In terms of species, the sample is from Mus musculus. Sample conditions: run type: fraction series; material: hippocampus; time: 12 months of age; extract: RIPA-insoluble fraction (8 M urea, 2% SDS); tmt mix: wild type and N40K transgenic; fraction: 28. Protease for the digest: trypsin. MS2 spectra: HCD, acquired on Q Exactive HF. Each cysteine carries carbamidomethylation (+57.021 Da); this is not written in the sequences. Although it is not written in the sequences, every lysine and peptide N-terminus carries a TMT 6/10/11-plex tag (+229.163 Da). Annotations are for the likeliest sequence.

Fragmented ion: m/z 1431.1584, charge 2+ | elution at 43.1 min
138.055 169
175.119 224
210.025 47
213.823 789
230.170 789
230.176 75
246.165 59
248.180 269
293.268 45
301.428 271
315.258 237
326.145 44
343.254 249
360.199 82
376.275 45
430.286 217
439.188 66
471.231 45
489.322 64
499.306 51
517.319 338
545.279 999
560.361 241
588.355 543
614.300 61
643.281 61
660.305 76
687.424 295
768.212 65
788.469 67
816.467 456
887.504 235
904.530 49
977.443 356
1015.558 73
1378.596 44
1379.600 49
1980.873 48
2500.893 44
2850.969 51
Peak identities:
175.119	y1
360.199	y3
545.279	y5
660.305	y6
343.254	b1
430.286	b2
517.319	b3
588.355	b4
687.424	b5
816.467	b6
887.504	b7
1015.558	b8
471.231	y4-NH3
643.281	y6-NH3
977.443	y9-CH4SO
1378.596	y13-CH4SO
499.306	b3-H2O
315.258	a1
489.322	a3
560.361	a4
788.469	a6
230.170	intact tag
1379.600	y13-CH4SO iso1
Matches: {"LSSAVEAQSSTESAQDAYM(ox)DGQGQR": "very high"}
Mods: oxidation on M19
Molecular formula: C112[13C]4H186N33[15N]O48S
Theoretical neutral mass: 2860.2984 Da
Precursor neutral mass: 2860.302 Da
Order not shown by the fragments: S9-M19, G21-Q22, G23-Q24